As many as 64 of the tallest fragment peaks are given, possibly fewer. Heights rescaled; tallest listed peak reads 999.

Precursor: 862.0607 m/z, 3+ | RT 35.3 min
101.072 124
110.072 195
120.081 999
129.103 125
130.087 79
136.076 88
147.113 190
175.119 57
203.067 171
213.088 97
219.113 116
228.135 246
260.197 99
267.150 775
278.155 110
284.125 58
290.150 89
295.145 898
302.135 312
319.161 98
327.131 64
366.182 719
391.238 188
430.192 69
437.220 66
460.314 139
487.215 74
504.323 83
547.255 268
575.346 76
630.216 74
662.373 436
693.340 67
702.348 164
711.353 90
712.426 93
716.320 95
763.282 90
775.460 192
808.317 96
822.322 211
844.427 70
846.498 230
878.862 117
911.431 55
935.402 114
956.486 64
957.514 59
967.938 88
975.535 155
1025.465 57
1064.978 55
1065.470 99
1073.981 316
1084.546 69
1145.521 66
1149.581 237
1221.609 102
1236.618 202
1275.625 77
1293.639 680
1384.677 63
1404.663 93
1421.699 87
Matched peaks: 147.113 y1, 278.155 y2, 391.238 y3, 504.323 y4, 712.426 y6, 956.486 y8, 1084.546 y9, 1221.609 y10, 1384.677 y11, 967.938 y16²⁺, 1025.465 y17²⁺, 1073.981 y18²⁺, 295.145 b2, 366.182 b3, 437.220 b4, 878.862 b15²⁺, 129.103 y1-H2O, 130.087 y1-NH3, 1064.978 y18-H2O²⁺, 1065.470 y18-NH3²⁺, 267.150 a2, 213.088 internal PD, 219.113 internal FA, 284.125 internal APD, 290.150 internal FAA, 327.131 internal PDN, 101.072 Imm-Q, 110.072 Imm-H, 120.081 Imm-F, 136.076 Imm-Y
Possible peptides:
- FFAAPDNGTYDYHQEDAHILMK as its M+1 isotope - very likely
Modifications: none
Matched intensity: 54%
Residues whose order the peaks leave open: N7-D11, A17-H18
Apparently also in the isolation window: SDVQGSC[Propionamide]EAISDSLLK/2 at m/z 861.92, with 203.067 b2, 260.197 y2, 302.135 b3, 430.192 b4, 460.314 y4, 487.215 b5, 662.373 y6, 775.460 y7, 846.498 y8, 975.535 y9, 1149.581 y10, 1236.618 y11, 1293.639 y12, 1421.699 y13

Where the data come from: Cleaved with trypsin. The spectra were recorded on Q Exactive.